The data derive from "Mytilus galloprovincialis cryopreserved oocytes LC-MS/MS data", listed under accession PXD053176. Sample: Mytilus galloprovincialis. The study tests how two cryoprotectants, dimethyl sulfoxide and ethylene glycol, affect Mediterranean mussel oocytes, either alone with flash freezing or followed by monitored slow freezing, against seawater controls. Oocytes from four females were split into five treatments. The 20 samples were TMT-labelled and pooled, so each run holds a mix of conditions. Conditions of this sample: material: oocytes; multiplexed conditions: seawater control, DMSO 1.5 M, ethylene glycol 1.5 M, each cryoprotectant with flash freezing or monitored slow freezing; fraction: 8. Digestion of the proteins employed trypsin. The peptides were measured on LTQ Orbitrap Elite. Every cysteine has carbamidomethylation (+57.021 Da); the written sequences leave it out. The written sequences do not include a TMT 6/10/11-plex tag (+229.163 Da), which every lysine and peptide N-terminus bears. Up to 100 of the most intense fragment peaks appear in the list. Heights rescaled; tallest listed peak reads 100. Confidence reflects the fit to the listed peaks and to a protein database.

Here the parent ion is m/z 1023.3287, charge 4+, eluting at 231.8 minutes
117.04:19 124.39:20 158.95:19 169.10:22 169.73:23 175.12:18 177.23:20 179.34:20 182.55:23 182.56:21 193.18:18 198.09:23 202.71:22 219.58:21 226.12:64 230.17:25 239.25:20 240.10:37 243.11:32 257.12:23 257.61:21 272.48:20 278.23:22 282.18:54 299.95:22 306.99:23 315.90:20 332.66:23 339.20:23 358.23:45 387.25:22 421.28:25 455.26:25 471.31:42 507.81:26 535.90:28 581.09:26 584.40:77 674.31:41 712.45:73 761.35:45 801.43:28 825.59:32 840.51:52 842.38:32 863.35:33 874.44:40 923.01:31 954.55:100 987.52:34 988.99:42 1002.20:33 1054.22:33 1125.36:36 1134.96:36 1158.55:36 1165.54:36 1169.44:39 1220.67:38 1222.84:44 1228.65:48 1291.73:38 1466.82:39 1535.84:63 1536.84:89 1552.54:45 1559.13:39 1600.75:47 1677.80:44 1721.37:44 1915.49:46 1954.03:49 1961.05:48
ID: QLIQQNPQILPALLQQIGQSNPPLLQLISQNQER
Confidence in the match: 90%
Elemental formula: C178[13C]4H306N51[15N]O54
Error: -1.1 ppm
Backbone bonds with an ion: 13 of 33
Protein match: UV excision repair protein RAD23 (MGAL_10B011935, A0A8B6CYY5)
Taxon: Mytilus galloprovincialis
Neutral mass: 4089.286 Da
Order taken from the database: P7-N21, P22-L24, L25-Q26, Q30-E33
Marked peaks:
- b6, 954.55
- y13 M+1, 1536.84
- b3, 584.40
- b4, 712.45
- y13, 1535.84
- int. LPA, 282.18
- b5, 840.51
- y10, 1228.65
- y6, 761.35
- b1, 358.23
- b2, 471.31
- y5, 674.31
- y7, 874.44
- y8, 987.52
- tag ion, 230.17
- int. PPLL, 421.28
- int. PQI, 339.20
- y1, 175.12